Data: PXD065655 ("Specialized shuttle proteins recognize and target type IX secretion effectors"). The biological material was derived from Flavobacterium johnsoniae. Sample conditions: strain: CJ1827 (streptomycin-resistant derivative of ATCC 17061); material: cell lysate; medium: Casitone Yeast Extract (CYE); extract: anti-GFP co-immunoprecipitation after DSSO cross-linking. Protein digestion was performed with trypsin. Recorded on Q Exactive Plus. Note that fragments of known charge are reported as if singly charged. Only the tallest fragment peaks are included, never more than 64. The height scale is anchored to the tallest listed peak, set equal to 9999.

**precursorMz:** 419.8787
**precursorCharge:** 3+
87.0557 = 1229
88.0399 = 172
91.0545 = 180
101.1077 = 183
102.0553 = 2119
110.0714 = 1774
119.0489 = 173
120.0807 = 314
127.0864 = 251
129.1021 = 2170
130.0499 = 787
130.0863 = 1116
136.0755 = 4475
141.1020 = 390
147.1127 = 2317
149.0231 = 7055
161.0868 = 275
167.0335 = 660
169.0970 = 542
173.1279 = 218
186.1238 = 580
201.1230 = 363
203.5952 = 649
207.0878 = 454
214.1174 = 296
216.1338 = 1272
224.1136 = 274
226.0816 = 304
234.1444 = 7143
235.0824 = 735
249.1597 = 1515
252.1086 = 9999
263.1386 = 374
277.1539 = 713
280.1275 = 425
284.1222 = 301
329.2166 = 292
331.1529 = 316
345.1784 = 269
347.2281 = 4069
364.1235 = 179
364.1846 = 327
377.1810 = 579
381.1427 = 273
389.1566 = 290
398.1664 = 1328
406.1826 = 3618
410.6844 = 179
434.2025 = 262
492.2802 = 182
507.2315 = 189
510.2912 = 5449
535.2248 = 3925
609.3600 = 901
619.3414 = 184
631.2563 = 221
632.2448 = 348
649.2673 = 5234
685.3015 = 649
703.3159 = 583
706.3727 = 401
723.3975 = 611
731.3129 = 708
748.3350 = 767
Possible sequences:
#1 HNPGENVYISK [0.99]
Mods: none | Formula: C55H84N16O18 | Error: -0.5 ppm | Intensity explained: 83% | Protein: Large ribosomal subunit protein bL27 (rpmA, A5FJP6) | Protein's organism: Flavobacterium johnsoniae | Precursor neutral mass: 1256.614 Da
Assigned peaks:
- imm. N, 87.0557
- imm. K, 101.1077
- imm. E, 102.0553
- imm. H, 110.0714
- y1-H2O, 129.1021
- y1-NH3, 130.0863
- imm. Y, 136.0755
- y1, 147.1127
- IS-CO internal, 173.1279
- NV-CO internal, 186.1238
- IS internal, 201.1230
- b4++, 203.5952
- NV internal, 214.1174
- y2-H2O, 216.1338
- a2, 224.1136
- y2, 234.1444
- b2-NH3, 235.0824
- YI-CO internal, 249.1597
- b2, 252.1086
- VY internal, 263.1386
- YI internal, 277.1539
- PGE internal, 284.1222
- y3-H2O, 329.2166
- b3-H2O, 331.1529
- y3, 347.2281
- YIS internal, 364.1846
- NVY internal, 377.1810
- b4-NH3, 389.1566
- NPGE internal, 398.1664
- b4, 406.1826
- y4-H2O, 492.2802
- a5, 507.2315
- y4, 510.2912
- b5, 535.2248
- y5, 609.3600
- b6-H2O, 631.2563
- b6-NH3, 632.2448
- b6, 649.2673
- y6-NH3, 706.3727
- y6, 723.3975
- b7-NH3, 731.3129
- b7, 748.3350